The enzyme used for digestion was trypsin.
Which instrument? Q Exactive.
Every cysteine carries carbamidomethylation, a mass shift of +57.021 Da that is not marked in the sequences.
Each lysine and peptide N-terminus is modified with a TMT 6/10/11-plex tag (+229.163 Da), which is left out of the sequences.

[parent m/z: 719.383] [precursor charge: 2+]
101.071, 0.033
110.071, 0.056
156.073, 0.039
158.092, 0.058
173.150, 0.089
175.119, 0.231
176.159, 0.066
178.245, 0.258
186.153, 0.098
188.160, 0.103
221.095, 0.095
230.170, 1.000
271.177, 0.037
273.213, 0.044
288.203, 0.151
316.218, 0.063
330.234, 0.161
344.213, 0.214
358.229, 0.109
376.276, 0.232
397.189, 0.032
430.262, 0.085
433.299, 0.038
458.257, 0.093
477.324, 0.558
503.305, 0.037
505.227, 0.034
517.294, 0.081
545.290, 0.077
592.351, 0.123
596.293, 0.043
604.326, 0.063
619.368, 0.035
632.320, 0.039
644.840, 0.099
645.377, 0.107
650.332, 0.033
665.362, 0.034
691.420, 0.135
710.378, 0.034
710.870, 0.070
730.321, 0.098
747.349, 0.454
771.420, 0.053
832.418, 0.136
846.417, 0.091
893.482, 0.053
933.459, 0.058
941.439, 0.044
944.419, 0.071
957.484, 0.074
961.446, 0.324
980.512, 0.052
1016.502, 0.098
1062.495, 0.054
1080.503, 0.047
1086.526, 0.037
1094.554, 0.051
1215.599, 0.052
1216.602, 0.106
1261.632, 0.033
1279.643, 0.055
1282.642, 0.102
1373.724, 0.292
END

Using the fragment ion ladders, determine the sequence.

At charge 2+, a precursor m/z of 719.383 gives a neutral mass of 1436.751 Da.

y series from the C-terminal end, starting value H2O + H+ (19.018):
y1 376.276: +357.258 = K(+229.16)
y2 477.324: +101.048 = T
y3 592.351: +115.027 = D
y4 691.420: +99.069 = V
y6 893.482: +202.062 = a gap that fits A + M, or D + S (order open)
y7 980.512: +87.030 = S
y8 1094.554: +114.042 = N
What is left from the last y ion to MH+: 343.20 = N with the terminal +229.16

b series | from N-terminus | start H+ (1.007):
b1 344.213: +343.206 = N with the terminal +229.16
b2 458.257: +114.044 = N
b3 545.290: +87.033 = S
b4 632.320: +87.030 = S
b5 747.349: +115.029 = D
b6 846.417: +99.068 = V
b7 961.446: +115.029 = D
b8 1062.495: +101.049 = T
Beyond the last b ion, up to the whole peptide (MH+, less water): 357.25 = K(+229.16)

The matching peptide is NNSSDVDTK; 1436.751 Da is its calculated mass.

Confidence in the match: high
Matched peaks: cleaved tag 230.170 | a1 316.218 | b1 344.213 | y1 376.276 | a2 430.262 | b2 458.257 | y2 477.324 | a3 517.294 | b3 545.290 | y3 592.351 | a4 604.326 | b4 632.320 | y4 691.420 | precursor-H2O^2+ 710.378 | precursor-NH3^2+ 710.870 | b5-NH3 730.321 | b5 747.349 | b6 846.417 | y6 893.482 | b7-NH3 944.419 | b7 961.446 | y7 980.512 | b8 1062.495 | y8 1094.554